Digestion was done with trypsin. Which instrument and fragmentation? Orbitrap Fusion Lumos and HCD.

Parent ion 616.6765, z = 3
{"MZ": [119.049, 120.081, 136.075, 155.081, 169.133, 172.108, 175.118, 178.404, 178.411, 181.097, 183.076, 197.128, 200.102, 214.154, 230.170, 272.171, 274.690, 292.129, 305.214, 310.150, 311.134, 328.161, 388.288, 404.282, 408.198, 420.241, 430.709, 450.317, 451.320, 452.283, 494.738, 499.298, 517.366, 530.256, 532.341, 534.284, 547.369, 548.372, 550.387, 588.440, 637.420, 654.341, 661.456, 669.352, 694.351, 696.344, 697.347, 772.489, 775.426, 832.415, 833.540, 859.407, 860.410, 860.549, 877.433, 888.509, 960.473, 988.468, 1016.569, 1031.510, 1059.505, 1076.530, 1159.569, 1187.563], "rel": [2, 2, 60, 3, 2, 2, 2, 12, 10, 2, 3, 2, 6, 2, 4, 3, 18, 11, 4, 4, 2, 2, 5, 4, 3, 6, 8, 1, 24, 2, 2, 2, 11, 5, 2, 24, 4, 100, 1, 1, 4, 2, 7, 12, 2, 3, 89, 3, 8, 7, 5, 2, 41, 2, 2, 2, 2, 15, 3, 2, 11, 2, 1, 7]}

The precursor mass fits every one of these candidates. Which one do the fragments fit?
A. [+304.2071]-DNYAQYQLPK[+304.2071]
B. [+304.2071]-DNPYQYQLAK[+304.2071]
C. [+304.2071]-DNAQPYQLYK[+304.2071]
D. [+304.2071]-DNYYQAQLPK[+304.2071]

D, peptide [+304.2071]-DNYYQAQLPK[+304.2071].

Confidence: almost certain
Peak assignments: {"y1": 451.320, "y2": 548.372, "y2++": 274.690, "y3": 661.456, "y5": 860.549, "b1": 420.241, "b2": 534.284, "b3": 697.347, "b4": 860.410, "b5": 988.468, "b6": 1059.505, "b7": 1187.563, "y4-NH3": 772.489, "a3": 669.352, "a4": 832.415, "a5": 960.473, "a6": 1031.510, "a7": 1159.569, "int QA-CO": 172.108, "int QA": 200.102, "int YQ": 292.129, "int QAQ": 328.161, "immonium Y": 136.075, "whole tag": 305.214}